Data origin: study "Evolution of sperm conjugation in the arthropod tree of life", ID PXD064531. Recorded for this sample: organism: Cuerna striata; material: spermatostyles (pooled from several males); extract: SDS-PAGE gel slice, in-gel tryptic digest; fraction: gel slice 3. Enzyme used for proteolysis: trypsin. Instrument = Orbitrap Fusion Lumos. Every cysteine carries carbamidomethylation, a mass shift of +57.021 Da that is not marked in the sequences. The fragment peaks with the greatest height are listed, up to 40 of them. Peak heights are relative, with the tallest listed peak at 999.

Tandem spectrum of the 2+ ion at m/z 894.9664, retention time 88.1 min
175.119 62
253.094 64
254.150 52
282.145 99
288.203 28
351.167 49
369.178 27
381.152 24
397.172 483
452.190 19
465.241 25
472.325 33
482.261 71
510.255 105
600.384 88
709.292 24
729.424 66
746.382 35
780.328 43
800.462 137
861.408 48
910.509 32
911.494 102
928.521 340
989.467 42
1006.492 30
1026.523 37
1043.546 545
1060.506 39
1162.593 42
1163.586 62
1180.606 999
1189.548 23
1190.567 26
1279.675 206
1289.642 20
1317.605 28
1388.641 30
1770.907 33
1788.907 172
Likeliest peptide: [Gln->pyro-Glu]-QGIDLVHDQAEQAILR
Certainty: confident
Elemental formula: C77H125N23O26
Precursor mass error: +0.9 ppm
Share of listed intensity explained: 90%
Protein: Tektin (g.23911, A0A1B6GN08)
Neutral mass: 1787.918 Da
Order not fixed by the main ion series: Q1-I3
Assigned peaks: 175.12 = y1 | 253.09 = internal HD | 254.15 = a3 | 282.15 = b3 | 288.20 = y2 | 369.18 = a4 | 381.15 = internal HDQ | 397.17 = b4 | 452.19 = internal HDQA | 472.33 = y4 | 482.26 = a5 | 510.26 = b5 | 600.38 = y5 | 729.42 = y6 | 746.38 = b7 | 800.46 = y7 | 861.41 = b8 | 910.51 = y8-H2O | 911.49 = y8-NH3 | 928.52 = y8 | 989.47 = b9 | 1026.52 = y9-NH3 | 1043.55 = y9 | 1060.51 = b10 | 1162.59 = y10-H2O | 1163.59 = y10-NH3 | 1180.61 = y10 | 1189.55 = b11 | 1279.68 = y11 | 1317.61 = b12 | 1388.64 = b13